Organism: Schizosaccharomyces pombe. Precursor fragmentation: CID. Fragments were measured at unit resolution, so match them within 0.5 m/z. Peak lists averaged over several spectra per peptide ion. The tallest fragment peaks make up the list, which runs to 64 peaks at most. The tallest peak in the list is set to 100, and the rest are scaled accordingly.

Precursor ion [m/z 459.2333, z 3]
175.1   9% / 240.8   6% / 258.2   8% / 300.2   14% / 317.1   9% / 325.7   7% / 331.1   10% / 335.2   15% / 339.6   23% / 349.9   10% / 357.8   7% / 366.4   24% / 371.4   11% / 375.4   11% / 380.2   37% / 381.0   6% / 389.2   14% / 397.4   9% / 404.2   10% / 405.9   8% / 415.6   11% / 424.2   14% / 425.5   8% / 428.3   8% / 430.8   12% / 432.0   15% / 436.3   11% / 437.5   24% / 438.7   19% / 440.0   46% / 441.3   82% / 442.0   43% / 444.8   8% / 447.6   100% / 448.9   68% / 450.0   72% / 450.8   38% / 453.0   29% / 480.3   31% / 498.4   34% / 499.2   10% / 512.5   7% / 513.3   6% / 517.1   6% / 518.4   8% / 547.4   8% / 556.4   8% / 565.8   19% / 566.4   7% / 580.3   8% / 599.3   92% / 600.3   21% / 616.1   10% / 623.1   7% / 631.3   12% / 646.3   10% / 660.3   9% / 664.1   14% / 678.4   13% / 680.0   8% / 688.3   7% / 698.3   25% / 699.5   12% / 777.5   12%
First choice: LNHDPTVTYSTK (90%)
PTMs: none; Elemental formula: C60H94N16O21; Theoretical neutral mass: 1374.6779 Da; Share of listed intensity explained: 36%; Bond coverage: 5 of 11; Order not fixed by the main ion series: L1-D4, P5-T6, S10-K12
Peak labels: 335.2: y3, 339.6: b6++, 349.9: y6++, 380.2: b7-H2O++, 389.2: b7++, 440.0: b8++, 448.9: y8++, 480.3: b4, 498.4: y4, 499.2: y4 iso1, 599.3: y5, 600.3: y5 iso1, 678.4: b6, 698.3: y6, 777.5: b7